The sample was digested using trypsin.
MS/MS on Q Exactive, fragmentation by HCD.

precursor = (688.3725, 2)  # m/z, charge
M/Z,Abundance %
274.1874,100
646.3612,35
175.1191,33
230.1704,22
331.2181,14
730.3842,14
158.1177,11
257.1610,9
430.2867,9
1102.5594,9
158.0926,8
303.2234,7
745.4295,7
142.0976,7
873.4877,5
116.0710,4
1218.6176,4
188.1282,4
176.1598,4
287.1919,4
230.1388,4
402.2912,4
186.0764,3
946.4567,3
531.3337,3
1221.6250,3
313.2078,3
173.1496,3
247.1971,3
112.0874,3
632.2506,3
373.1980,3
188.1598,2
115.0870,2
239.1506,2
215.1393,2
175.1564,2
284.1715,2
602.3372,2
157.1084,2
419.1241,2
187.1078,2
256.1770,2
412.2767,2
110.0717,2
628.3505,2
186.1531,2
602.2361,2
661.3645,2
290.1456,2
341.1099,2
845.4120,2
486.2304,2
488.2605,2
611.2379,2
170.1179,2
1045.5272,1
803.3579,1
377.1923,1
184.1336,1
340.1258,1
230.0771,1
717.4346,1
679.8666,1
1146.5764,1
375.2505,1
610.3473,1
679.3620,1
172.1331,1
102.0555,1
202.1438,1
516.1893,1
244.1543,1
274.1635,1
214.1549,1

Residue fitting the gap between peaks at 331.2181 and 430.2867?
Peak-to-peak difference 99.0686; matches valine (V), residue mass 99.0684.

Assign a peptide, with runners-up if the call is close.
1) (+229.16)-TVTDVQGGDVR - 99%

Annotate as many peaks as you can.
112.09 R-NH3 immonium, 157.11 y1-H2O, 158.09 y1-NH3, 175.12 y1, 230.08 int GGD, 230.17 tag ion, 256.18 y2-H2O, 257.16 y2-NH3, 274.19 y2, 303.22 a1, 331.22 b1, 402.29 a2, 412.28 b2-H2O, 430.29 b2, 486.23 y5-NH3, 531.33 b3, 628.35 b4-H2O, 646.36 b4, 679.36 parent-H2O 2+, 679.87 parent-H2O 2+ iso1, 717.43 a5, 730.38 y7, 745.43 b5, 845.41 y8, 873.49 b6, 946.46 y9, 1045.53 y10, 1102.56 b9

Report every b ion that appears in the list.
b1, b2, b3, b4, b5, b6 and b9.

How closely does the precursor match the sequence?
m/z (calc) = 688.3726; error = -0.1 ppm.

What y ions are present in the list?
y1, y2, y7, y8, y9 and y10.

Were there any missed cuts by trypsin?
No.